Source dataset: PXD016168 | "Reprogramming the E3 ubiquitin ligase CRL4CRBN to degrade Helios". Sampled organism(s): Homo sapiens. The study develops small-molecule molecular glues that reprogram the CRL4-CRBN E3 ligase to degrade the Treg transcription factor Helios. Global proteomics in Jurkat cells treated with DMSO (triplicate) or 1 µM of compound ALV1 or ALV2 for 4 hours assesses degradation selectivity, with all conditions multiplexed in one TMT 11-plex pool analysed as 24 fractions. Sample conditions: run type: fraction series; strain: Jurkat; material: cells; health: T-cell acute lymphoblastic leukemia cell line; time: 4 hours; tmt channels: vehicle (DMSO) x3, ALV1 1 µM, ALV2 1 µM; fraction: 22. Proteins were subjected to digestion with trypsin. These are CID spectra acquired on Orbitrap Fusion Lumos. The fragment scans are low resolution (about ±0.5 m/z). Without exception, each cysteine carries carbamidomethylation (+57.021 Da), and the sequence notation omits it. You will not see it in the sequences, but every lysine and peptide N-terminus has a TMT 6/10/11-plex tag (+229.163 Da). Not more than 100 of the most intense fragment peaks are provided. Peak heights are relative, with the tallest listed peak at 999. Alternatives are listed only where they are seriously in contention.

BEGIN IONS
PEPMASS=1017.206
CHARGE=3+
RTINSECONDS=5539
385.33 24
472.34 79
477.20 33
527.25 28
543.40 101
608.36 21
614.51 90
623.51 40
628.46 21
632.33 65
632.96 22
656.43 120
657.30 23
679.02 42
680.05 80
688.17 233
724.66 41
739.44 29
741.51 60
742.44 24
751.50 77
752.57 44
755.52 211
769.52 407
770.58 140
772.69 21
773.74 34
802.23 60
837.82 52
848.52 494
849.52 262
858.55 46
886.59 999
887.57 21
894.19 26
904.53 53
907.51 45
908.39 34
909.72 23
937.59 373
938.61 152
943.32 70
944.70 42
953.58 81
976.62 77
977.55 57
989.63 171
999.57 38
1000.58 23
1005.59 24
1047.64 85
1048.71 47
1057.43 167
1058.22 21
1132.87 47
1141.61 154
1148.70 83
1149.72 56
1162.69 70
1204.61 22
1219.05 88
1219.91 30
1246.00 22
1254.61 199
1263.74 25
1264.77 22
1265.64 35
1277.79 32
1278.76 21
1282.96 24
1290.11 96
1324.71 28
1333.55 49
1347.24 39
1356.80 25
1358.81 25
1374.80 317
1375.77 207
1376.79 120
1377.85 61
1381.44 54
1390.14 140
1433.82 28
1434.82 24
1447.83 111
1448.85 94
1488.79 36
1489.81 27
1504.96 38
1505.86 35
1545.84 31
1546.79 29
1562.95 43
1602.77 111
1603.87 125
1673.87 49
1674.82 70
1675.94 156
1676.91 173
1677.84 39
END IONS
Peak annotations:
| m/z | ion |
|---|---|
| 385.33 | y3 +LPR |
| 543.40 | y5 +GT |
| 614.51 | y6 +A |
| 848.52 | y8 +PH |
| 976.62 | y9 +Q |
| 1047.64 | y10 +A |
| 1148.70 | y11 +T |
| 1277.79 | y12 +E |
| 1374.80 | y13 +P |
| 688.17 | y13 2+ |
| 1488.79 | y14 +N |
| 1545.84 | y15 +G |
| 1602.77 | y16 +G |
| 1673.87 | y17 +A |
| 894.19 | y18 2+ +L |
| 944.70 | y19 2+ +T |
| 1057.43 | y21 2+ +PQ |
| 1290.11 | y26 2+ |
| 472.34 | b2 +QN |
| 656.43 | b4 +PS |
| 769.52 | b5 +L |
| 937.59 | b7 +PA |
| 1162.69 | b9 +PQ |
| 1263.74 | b10 +T |
| 1447.83 | b12 +LA |
| 1504.96 | b13 +G |
| 1675.94 | b15 +GN |
| 886.59 | b16 2+ +P |
| 1219.05 | b22 2+ |
| 1254.61 | b23 2+ +A |
| 1390.14 | b26 2+ +GTL |
| 1356.80 | y13-H2O |
| 1358.81 | b11-H2O |
| 741.51 | a5 |
| 657.30 | b4 13C |
| 770.58 | b5 13C |
| 938.61 | b7 13C |
| 977.55 | y9 13C |
| 1048.71 | y10 13C |
| 1149.72 | y11 13C |
| 1264.77 | b10 13C |
| 1278.76 | y12 13C |
| 1375.77 | y13 13C |
| 1448.85 | b12 13C |
| 1489.81 | y14 13C |
| 1505.86 | b13 13C |
| 1546.79 | y15 13C |
| 1603.87 | y16 13C |
| 1676.91 | b15 13C |
Candidate sequences:
* QNPSLPAPQTLAGGNPETAQPHAGTLPR: 0.99
Calculated mass: 3048.5944 Da; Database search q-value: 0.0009; Neutral mass: 3048.596 Da